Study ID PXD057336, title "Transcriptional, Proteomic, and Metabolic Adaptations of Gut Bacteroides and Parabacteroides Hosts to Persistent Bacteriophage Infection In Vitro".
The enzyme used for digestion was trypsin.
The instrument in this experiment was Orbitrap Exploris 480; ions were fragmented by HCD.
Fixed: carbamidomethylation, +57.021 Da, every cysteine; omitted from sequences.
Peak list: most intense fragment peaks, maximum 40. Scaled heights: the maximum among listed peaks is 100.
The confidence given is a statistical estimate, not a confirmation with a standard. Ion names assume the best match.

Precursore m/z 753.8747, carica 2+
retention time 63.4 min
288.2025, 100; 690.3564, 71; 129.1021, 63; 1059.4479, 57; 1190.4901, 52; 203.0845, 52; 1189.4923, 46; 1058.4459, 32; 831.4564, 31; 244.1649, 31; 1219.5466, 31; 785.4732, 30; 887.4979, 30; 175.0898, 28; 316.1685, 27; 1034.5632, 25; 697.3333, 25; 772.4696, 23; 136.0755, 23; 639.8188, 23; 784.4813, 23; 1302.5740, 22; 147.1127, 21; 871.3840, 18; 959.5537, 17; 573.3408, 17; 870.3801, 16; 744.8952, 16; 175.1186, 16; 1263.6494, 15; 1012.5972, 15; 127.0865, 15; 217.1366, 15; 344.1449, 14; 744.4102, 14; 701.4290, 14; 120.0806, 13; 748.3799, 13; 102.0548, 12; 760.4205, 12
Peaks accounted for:
* 175.1186 = y1 +R
* 288.2025 = y2 +L
* 573.3408 = y5 +VAD
* 701.4290 = y6 +K
* 772.4696 = y7 +A
* 887.4979 = y8 +D
* 1034.5632 = y9 +F
* 639.8188 = y11++ +DE
* 697.3333 = y12++ +D
* 344.1449 = b3 +IDD
* 1219.5466 = b11
* 102.0548 = Imm-E
* 120.0806 = Imm-F
Top candidate: IDDEFDAKVADLR, almost certain, 99%
Elemental formula: C65H103N17O24
Calculated monoisotopic mass: 1505.7362 Da
Precursor mass error: -0.9 ppm
Residues the ladder does not order: V9-D11
Likely co-fragmented peptide: AMIMGMSSEAGYEK/2 at m/z 752.83, with y1 147.1127, b2 203.0845, b3 316.1685, y8 870.3801, y10 1058.4459, y11 1189.4923, y12 1302.5740